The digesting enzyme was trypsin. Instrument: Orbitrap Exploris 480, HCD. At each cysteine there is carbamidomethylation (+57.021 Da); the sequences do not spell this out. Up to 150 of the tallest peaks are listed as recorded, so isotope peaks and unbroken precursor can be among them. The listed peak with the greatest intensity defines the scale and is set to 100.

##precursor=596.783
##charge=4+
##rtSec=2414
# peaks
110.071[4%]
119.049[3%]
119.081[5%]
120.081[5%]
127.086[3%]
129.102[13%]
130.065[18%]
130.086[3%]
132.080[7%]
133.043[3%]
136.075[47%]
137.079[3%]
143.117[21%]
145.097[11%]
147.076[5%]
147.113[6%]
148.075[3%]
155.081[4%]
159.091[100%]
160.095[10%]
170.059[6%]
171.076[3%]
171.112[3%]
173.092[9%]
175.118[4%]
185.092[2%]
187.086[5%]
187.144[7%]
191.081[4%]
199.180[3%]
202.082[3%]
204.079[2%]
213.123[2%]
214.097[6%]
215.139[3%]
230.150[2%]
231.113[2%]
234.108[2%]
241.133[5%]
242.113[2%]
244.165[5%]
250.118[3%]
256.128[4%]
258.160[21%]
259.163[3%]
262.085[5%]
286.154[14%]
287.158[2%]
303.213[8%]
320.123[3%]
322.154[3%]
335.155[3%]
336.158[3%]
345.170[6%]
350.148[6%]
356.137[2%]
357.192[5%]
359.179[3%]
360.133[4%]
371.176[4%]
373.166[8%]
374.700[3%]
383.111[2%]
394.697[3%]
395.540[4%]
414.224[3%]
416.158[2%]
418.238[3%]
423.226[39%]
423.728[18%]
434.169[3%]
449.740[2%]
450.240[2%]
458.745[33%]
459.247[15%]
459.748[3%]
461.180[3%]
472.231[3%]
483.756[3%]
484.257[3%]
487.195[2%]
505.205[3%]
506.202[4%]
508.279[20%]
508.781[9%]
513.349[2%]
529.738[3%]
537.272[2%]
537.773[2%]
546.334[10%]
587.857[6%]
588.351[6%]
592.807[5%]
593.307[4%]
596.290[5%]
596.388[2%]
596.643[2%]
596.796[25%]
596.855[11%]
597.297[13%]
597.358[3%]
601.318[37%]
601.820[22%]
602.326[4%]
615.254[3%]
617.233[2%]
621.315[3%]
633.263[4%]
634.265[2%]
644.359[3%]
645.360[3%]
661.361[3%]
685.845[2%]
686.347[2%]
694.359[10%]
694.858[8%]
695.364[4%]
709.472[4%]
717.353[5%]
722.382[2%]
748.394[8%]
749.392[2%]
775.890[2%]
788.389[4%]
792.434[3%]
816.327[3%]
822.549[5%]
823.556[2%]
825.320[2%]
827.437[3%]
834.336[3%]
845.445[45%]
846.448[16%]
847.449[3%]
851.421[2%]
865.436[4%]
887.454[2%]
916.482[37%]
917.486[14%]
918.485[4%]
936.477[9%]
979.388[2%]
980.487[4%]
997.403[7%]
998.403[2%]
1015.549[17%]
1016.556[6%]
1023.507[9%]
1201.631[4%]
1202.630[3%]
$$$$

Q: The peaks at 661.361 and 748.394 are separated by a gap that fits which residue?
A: The residue matching the gap of 87.033 is serine (S), residue mass 87.032.

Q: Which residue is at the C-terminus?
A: K, that is, lysine.

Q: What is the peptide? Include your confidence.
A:
* ATTCAQSNYWWVAPSDKDRK [confident]

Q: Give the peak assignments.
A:
159.09 immonium W
136.08 immonium Y
845.45 y7
423.23 y7^2+
601.32 y10^2+
916.48 y8
458.75 y8^2+
601.82 y10^2+ iso1
143.12 int. VA-28
258.16 int. WV-28
508.28 y9^2+
423.73 y7^2+ iso1
1015.55 y9
846.45 y7 iso1
459.25 y8^2+ iso1
917.49 y8 iso1
286.15 int. WV
129.10 y1-18
145.10 a2
160.10 immonium W iso1
546.33 y4
694.36 y11^2+
508.78 y9^2+ iso1
173.09 b2
694.86 y11^2+ iso1
748.39 y6
373.17 int. WW
303.21 y2
997.40 b9
1016.56 y9 iso1
345.17 int. WW-28
350.15 int. YW
147.11 y1
592.81 y10-17^2+
357.19 int. WVA
262.09 int. TC
1201.63 y10
256.13 b3-18
155.08 b2-18
593.31 y10-17^2+ iso1
695.36 y11^2+ iso2
360.13 int. CAQ
602.33 y10^2+ iso2
918.49 y8 iso2
633.26 b6
472.23 int. WWV
133.04 immonium C(cam)
202.08 int. SN
171.11 int. VA
414.22 y7-18^2+
322.15 int. YW-28
137.08 immonium Y iso1
615.25 b6-18
834.34 b8
847.45 y7 iso2
418.24 y3
130.09 y1-17
1202.63 y10 iso1
827.44 y7-18
259.16 int. WV-28 iso1
461.18 int. TCAQ
816.33 b8-18
434.17 b4
374.70 y6^2+
459.75 y8^2+ iso2
505.21 b5
661.36 y5
634.27 b6 iso1
449.74 y8-18^2+
775.89 y12^2+
450.24 y8-18^2+ iso1
685.85 y11-17^2+
487.20 b5-18
998.40 b9 iso1
185.09 int. PS
287.16 int. WV iso1
416.16 b4-18
979.39 b9-18
686.35 y11-17^2+ iso1
749.39 y6 iso1